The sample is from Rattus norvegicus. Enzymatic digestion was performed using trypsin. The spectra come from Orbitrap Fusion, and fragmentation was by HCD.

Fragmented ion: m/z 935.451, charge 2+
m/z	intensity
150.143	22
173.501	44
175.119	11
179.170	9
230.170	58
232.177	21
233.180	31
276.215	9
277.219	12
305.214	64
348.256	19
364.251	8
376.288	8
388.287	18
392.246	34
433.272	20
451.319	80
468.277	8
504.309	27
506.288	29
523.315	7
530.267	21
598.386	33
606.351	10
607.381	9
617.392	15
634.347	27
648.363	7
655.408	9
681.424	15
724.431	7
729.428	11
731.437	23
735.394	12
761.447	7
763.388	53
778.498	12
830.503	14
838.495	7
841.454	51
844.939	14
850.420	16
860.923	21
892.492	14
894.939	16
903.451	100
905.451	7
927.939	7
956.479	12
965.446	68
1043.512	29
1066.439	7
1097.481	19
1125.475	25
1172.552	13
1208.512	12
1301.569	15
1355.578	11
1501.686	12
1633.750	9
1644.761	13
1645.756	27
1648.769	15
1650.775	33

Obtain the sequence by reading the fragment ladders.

From precursor m/z 935.451 and charge 2+, the neutral mass comes to 1868.887 Da.

y series | from C-terminus | start H2O + H+ (19.018):
y1 451.319: +432.301 = K(+304.21)
y2 598.386: +147.067 = F
y4 905.451: +307.065 = perhaps C(+57.02) + M(+15.99) (order unknown)
From the last y ion to the intact peptide (MH+): 964.44 = an unassigned stretch

The b series is read from the N-terminus and starts from a proton (1.007):
b1 392.246: +391.239 = S with the terminal +304.21
b2 506.288: +114.042 = N
b3 634.347: +128.059 = Q
b4 763.388: +129.041 = E
b5 850.420: +87.032 = S
b6 965.446: +115.026 = D
b7 1125.475: +160.029 = C(+57.02)
From the last b ion to the whole peptide (MH+, less water): 726.41 = an unassigned stretch

Between the cleavages of b 1125.475 and y 598.386, by the precursor mass: 147.04 = M(+15.99)

We match the spectrum to [+304.2071]-SNQESDC[+57.0215]M[+15.9949]FK[+304.2071], calculated mass 1868.889 Da.

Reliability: near certain, 99%
Assignments: 903.451: precursor-CH4SO^2+, 451.319: y1, 965.446: b6, 305.214: tag ion, 763.388: b4, 841.454: y4-CH4SO, 392.246: b1, 598.386: y2, 1043.512: y6-CH4SO, 506.288: b2, 634.347: b3, 1125.475: b7, 1097.481: a7, 850.420: b5, 681.424: y3-CH4SO, 1172.552: y7-CH4SO, 1208.512: b8-CH4SO, 735.394: a4, 956.479: y5-CH4SO, 1355.578: b9-CH4SO, 606.351: a3, 364.251: a1, 905.451: y4